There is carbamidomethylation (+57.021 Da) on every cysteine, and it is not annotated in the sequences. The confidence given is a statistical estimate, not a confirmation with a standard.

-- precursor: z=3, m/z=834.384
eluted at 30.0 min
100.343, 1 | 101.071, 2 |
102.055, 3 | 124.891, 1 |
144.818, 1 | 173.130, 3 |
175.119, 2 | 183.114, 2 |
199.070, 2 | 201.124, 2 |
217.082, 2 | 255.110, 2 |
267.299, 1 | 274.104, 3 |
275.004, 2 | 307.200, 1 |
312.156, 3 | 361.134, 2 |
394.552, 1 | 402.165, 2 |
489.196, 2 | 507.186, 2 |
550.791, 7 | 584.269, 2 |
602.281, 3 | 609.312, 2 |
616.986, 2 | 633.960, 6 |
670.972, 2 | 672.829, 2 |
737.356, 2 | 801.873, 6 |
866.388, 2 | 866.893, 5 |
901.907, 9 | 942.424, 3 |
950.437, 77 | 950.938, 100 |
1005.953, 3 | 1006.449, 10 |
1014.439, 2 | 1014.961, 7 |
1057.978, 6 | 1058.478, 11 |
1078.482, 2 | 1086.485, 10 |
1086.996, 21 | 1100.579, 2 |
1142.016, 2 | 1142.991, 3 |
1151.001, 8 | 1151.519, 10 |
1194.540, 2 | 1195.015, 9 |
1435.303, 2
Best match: LSEGSQPAEEEEDQETPSRNLR
Confidence in the match: near certain, 99%
Other contenders: none
Chemical formula: C100H161N31O44; Observed mass: 2500.130 Da; Order not fixed by the main ion series: S5-Q6, E12-D13, Q14-L21
Identified fragments: 175.119 is y1; 1100.579 is y9; 550.791 is y9++; 672.829 is y11++; 737.356 is y12++; 801.873 is y13++; 866.388 is y14++; 901.907 is y15++; 950.437 is y16++; 1057.978 is y18++; 1086.485 is y19++; 1151.001 is y20++; 1194.540 is y21++; 201.124 is b2; 602.281 is b6; 1005.953 is y17-NH3++; 1142.016 is y20-H2O++; 183.114 is b2-H2O; 312.156 is b3-H2O; 584.269 is b6-H2O; 173.130 is a2; 199.070 is internal SE-H2O; 217.082 is internal SE; 274.104 is internal SEG; 361.134 is internal SEGS; 402.165 is internal EGSQ; 101.071 is immonium Q; 102.055 is immonium E; 950.938 is y16++ isotope; 1058.478 is y18++ isotope; 1086.996 is y19++ isotope

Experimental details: This sample is of Homo sapiens origin. Experimental condition: method: Q Exactive, LC-MS/MS. The enzyme used for digestion was trypsin. Fragmentation used: HCD.